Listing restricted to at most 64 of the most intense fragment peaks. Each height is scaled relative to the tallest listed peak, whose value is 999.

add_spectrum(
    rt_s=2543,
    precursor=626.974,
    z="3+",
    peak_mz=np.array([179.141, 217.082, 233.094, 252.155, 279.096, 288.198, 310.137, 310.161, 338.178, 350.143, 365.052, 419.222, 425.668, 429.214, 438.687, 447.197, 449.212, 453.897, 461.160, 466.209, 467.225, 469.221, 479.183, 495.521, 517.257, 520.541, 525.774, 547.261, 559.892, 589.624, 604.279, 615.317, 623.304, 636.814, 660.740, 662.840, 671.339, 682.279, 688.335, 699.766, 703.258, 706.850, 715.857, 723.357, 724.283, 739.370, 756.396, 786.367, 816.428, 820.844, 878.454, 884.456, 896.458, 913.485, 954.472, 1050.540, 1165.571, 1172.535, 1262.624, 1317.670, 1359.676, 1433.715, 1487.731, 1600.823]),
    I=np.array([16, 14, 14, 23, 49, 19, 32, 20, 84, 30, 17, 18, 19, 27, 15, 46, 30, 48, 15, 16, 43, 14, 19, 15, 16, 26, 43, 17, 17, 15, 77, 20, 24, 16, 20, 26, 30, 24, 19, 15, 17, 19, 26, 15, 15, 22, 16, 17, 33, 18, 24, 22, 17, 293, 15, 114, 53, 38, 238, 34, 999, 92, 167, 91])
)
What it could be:
  YDIGAPPDHPVLHEYR (99%)
Elemental formula: C86H123N23O25
Calculated monoisotopic mass: 1877.9060 Da
Cleavages seen: 12 of 15
From protein: Inter-alpha-trypsin inhibitor heavy chain H3-like isoform X1 (LOC113110941, A0A6P6QC87)
Position in protein: 643-658
Precursor neutral mass: 1877.900 Da
Annotation: y(2) (338.178); y(3) (467.225); y(4) (604.279); y(6) (816.428); y(7) (913.485); y(8) (1050.540); y(8)(2+) (525.774); y(9) (1165.571); y(10) (1262.624); y(11) (1359.676); y(12)(2+) (715.857); y(13) (1487.731); y(14) (1600.823); b(2) (279.096); b(13)(2+) (706.850); y(3)-18 (449.212); y(7)-17 (896.458); y(8)-17(2+) (517.257); y(10)-17(2+) (623.304); y(11)-18(2+) (671.339); internal PPD (310.137); internal PDH (350.143); internal PPDH (447.197); internal PVLHEY (739.370)

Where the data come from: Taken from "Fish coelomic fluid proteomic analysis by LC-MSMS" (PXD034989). Proteolytic enzyme: trypsin. Spectra were acquired on timsTOF Pro.